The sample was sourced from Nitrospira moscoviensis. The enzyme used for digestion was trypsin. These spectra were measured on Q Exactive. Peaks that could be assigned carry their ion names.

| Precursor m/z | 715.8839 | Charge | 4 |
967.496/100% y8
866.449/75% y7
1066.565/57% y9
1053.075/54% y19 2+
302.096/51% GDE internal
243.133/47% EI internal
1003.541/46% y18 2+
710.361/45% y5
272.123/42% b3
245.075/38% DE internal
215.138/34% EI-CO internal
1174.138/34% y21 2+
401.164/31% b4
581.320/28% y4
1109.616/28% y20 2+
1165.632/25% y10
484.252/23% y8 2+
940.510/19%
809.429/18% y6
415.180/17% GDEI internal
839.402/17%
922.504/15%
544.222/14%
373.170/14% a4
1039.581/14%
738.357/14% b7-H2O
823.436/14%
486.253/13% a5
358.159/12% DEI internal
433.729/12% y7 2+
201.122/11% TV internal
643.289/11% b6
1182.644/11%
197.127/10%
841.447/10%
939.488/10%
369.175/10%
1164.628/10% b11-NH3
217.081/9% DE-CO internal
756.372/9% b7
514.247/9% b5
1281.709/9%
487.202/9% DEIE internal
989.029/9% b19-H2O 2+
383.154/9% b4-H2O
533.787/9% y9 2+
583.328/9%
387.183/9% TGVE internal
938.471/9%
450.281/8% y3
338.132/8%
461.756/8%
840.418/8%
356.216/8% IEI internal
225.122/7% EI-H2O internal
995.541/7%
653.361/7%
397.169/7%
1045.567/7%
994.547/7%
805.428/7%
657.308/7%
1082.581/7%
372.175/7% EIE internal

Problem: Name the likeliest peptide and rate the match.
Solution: VGDEIEIVGLRPTQSTVVTGVEMFRK
Conf.: 99%

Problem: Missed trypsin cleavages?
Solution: The count is 1, after R25.